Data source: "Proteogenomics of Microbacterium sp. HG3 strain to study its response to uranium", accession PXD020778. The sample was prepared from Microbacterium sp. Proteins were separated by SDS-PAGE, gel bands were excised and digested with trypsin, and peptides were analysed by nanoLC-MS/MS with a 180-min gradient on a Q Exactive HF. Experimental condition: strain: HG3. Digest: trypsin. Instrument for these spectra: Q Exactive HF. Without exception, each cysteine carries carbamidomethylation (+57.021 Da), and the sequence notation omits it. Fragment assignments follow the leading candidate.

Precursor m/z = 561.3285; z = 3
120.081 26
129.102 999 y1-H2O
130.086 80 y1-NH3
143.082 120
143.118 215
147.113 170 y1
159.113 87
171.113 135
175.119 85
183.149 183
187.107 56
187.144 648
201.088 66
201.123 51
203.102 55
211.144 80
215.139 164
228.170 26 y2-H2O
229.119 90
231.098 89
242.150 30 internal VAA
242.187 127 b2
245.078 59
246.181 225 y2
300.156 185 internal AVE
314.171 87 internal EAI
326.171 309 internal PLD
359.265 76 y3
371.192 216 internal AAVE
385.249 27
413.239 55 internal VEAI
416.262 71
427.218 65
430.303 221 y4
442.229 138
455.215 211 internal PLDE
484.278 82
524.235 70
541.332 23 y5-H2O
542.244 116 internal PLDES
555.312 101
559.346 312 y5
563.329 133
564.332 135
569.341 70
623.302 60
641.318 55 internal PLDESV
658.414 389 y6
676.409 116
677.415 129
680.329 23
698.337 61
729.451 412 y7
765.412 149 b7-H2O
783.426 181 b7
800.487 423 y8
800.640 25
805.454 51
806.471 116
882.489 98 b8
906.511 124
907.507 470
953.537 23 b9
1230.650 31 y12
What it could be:
1) LKPLDESVAAVEAIVK, 0.99
Modifications: none; Formula: C76H132N18O24; Calculated monoisotopic mass: 1680.9662 Da; Share of listed intensity explained: 55%; Observed mass: 1680.964 Da; Order taken from the database: L1-K2, P3-L4, D5-S7